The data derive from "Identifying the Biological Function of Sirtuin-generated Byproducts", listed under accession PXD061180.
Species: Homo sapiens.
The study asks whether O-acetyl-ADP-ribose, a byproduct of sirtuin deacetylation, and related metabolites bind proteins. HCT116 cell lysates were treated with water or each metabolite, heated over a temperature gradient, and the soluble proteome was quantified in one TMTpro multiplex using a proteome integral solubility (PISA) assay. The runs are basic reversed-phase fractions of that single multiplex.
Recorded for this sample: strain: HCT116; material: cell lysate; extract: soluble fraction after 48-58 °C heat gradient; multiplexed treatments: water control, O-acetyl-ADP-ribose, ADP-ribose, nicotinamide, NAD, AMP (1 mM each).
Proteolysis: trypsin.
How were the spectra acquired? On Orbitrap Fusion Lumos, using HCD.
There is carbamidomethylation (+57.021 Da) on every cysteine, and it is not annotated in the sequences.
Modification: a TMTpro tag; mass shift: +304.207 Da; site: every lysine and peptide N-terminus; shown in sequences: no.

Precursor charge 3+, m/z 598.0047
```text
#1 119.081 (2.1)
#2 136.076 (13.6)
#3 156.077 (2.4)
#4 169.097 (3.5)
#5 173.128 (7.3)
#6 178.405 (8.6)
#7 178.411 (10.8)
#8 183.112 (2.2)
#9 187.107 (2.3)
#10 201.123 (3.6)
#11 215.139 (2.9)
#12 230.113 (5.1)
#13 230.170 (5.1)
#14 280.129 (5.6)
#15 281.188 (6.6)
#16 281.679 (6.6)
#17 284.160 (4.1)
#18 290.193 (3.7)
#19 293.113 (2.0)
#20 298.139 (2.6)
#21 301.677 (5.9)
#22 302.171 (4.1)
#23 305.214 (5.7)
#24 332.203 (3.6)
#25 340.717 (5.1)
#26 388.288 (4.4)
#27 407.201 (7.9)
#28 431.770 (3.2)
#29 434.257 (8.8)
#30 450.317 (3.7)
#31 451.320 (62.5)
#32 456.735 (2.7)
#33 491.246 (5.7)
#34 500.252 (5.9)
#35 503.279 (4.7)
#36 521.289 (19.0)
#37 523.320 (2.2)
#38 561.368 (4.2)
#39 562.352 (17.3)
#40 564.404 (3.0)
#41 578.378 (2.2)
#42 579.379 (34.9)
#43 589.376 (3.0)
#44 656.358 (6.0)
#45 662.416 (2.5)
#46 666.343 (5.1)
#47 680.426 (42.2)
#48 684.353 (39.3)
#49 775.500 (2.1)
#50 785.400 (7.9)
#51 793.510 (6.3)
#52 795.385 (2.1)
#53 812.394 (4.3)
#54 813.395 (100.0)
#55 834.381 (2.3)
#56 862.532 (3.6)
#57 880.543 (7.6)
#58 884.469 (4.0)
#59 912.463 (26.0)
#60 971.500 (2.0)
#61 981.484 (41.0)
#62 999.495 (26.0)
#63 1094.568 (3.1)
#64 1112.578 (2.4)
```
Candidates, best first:
1. ESYEVSLTQK: secure, 99%
Modifications: only the fixed ones; Protein's organism: Homo sapiens; Measured neutral mass: 1790.992 Da
Annotation: 451.320 y1 | 579.379 y2 | 290.193 y2(2+) | 680.426 y3 | 340.717 y3(2+) | 793.510 y4 | 880.543 y5 | 434.257 b1 | 521.289 b2 | 684.353 b3 | 813.395 b4 | 912.463 b5 | 999.495 b6 | 1112.578 b7 | 561.368 y2-H2O | 562.352 y2-NH3 | 281.679 y2-NH3(2+) | 662.416 y3-H2O | 332.203 y3-NH3(2+) | 775.500 y4-H2O | 862.532 y5-H2O | 431.770 y5-H2O(2+) | 503.279 b2-H2O | 666.343 b3-H2O | 795.385 b4-H2O | 981.484 b6-H2O | 1094.568 b7-H2O | 656.358 a3 | 785.400 a4 | 884.469 a5 | 971.500 a6 | 169.097 VS-H2O internal | 173.128 SL-CO internal | 183.112 SL-H2O internal | 187.107 VS internal | 201.123 SL internal | 215.139 LT internal | 230.113 TQ internal | 284.160 SLT-H2O internal | 293.113 YE internal | 302.171 SLT internal | 136.076 immonium Y | 305.214 tag ion